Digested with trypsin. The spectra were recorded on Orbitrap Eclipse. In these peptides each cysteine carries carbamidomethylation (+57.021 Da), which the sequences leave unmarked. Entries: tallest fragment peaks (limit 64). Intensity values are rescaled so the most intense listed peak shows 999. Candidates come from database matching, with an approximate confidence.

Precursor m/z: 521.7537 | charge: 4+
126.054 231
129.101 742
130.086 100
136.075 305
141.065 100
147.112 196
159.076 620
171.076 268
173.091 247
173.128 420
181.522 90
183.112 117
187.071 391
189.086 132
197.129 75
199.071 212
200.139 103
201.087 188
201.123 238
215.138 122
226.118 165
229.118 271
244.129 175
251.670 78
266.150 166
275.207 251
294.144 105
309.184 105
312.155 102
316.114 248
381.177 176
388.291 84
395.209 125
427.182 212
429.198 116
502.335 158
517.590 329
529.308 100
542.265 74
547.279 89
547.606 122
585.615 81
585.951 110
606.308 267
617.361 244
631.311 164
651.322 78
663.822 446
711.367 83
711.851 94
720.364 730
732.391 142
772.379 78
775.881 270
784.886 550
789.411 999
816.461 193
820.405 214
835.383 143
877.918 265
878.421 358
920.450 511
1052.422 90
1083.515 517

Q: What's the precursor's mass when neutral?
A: The neutral mass is 2082.986 Da, from (m/z − 1.00728) × 4.

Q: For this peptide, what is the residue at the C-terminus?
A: The residue is lysine (K).

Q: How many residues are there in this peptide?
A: The peptide is 18 residues long.

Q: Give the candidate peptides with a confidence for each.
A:
  ESLDAELDKYMGDDNIKK, probability 0.99

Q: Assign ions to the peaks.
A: 129.101 y1-H2O, 130.086 y1-NH3, 136.075 imm. Y, 147.112 y1, 159.076 internal DA-CO, 173.091 internal AE-CO, 173.128 internal SL-CO, 183.112 internal SL-H2O, 187.071 internal DA, 189.086 a2, 199.071 b2-H2O, 201.087 internal AE, 201.123 internal SL, 229.118 internal LD, 244.129 internal DK, 251.670 y4^2, 275.207 y2, 309.184 y5^2, 312.155 b3-H2O, 316.114 internal DAE, 388.291 y3, 395.209 y7^2, 427.182 b4-H2O, 429.198 internal LDAE, 502.335 y4, 542.265 y9^2, 585.615 y15^3, 585.951 y15^3 13C, 606.308 y10^2, 617.361 y5, 663.822 y11^2, 711.851 y12-NH3^2, 720.364 y12^2, 732.391 y6, 772.379 y7-NH3, 775.881 y13-H2O^2, 784.886 y13^2, 789.411 y7, 820.405 y14^2, 877.918 y15^2, 878.421 y15^2 13C, 920.450 y8, 1083.515 y9

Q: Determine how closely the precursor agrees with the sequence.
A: By calculation the m/z is 521.7518, which means an error of +3.7 ppm.